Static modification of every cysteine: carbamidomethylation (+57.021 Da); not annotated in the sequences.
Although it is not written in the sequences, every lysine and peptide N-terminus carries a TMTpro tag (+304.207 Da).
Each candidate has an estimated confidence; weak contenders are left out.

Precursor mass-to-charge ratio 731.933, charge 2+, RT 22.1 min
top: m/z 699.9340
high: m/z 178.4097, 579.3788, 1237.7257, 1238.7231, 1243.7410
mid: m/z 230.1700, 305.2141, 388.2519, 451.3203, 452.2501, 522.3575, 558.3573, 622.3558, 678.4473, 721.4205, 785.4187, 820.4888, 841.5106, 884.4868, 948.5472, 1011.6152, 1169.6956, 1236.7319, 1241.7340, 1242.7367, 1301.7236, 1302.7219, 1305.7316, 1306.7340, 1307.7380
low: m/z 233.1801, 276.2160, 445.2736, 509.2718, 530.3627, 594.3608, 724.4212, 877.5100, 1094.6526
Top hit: M[Oxidation]GIYVGAK (0.99)
Modifications: oxidation on M1
Calculated mass: 1461.8511 Da
Intensity explained: 59%
Observed mass: 1461.851 Da
Fragment assignments:
  305.2141 intact tag
  445.2736 b(2)-CH4SO
  451.3203 y(1)
  452.2501 b(1)
  509.2718 b(2)
  522.3575 y(2)
  558.3573 b(3)-CH4SO
  579.3788 y(3)
  594.3608 a(3)
  622.3558 b(3)
  678.4473 y(4)
  699.9340 precursor-CH4SO^2+
  721.4205 b(4)-CH4SO
  785.4187 b(4)
  820.4888 b(5)-CH4SO
  841.5106 y(5)
  877.5100 b(6)-CH4SO
  884.4868 b(5)
  948.5472 b(7)-CH4SO
  1011.6152 y(7)

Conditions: organism=Homo sapiens. Conditions of this sample: strain: HCT116; material: cell lysate; extract: soluble fraction after 48-58 °C heat gradient; multiplexed treatments: water control, O-acetyl-ADP-ribose, ADP-ribose, nicotinamide, NAD, AMP (1 mM each). Protease: trypsin. Fragmentation: HCD; instrument: Orbitrap Fusion Lumos.